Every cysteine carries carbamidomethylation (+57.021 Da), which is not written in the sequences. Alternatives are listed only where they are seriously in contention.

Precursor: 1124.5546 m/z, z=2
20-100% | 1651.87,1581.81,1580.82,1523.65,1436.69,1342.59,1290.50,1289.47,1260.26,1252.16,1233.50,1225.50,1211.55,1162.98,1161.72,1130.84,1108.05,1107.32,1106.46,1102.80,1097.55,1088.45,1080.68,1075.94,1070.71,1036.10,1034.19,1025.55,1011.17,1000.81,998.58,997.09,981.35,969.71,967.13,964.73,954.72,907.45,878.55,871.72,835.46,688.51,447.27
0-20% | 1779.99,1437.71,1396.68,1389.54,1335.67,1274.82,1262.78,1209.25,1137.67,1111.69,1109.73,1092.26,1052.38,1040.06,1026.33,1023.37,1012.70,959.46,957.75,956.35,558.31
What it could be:
#1 LNLQQAGSFQYYFLQGNEK: 99%
Modifications: none
Formula: C103H150N26O31
Calculated monoisotopic mass: 2247.0960 Da
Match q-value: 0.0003
Measured neutral mass: 2247.095 Da
Order not shown by the fragments: L1-N2, L14-Q15, G16-K19
Peaks accounted for: 447.27 -> y4, 558.31 -> y5-17, 688.51 -> y6, 835.46 -> y7, 954.72 -> y16^2+, 959.46 -> b9, 998.58 -> y8, 1011.17 -> y17^2+, 1161.72 -> y9, 1289.47 -> y10, 1396.68 -> b12-17, 1436.69 -> y11, 1437.71 -> y11 isotope, 1523.65 -> y12, 1580.82 -> y13, 1581.81 -> y13 isotope, 1651.87 -> y14, 1779.99 -> y15

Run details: Material from Equus caballus was analysed. The study characterizes oxytocinase (LNPEP) and oxytocin (OXT) in mares across reproductive states and tissues. For LC-MS/MS, SDS-PAGE gel bands at the expected molecular weights of LNPEP (about 115-150 kDa) and OXT (about 10-17 kDa) were excised from equine tissue extracts to confirm protein identity. The proteins underwent trypsin digestion. Spectra were acquired on Orbitrap Fusion. Fragments were measured at unit resolution, so match them within 0.5 m/z.